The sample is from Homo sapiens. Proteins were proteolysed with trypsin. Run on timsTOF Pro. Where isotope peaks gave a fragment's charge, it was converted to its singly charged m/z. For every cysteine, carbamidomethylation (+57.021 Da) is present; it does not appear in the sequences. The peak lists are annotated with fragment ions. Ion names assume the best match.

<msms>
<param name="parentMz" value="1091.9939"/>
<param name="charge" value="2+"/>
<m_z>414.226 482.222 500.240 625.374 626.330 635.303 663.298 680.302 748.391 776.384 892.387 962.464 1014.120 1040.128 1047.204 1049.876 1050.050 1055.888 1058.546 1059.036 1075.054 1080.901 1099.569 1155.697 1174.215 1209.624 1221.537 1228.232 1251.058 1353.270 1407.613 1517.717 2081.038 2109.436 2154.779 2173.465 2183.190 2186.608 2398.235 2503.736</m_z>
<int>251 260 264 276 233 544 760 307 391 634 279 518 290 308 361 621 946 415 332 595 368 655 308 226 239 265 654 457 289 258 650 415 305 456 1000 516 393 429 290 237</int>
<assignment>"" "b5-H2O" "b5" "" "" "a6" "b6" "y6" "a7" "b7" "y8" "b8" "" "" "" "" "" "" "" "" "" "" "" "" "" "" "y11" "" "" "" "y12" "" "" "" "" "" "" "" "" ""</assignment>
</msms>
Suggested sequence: EEGLAYIWMPTPDMSTEGR
ID confidence: 0.90
PTMs: none | Molecular formula: C95H143N23O32S2 | Theoretical neutral mass: 2181.9711 Da | Intensity explained: 31% | Cleavages seen: 6 of 18 | From protein: Laforin (EPM2A, O95278) | Taxon: Homo sapiens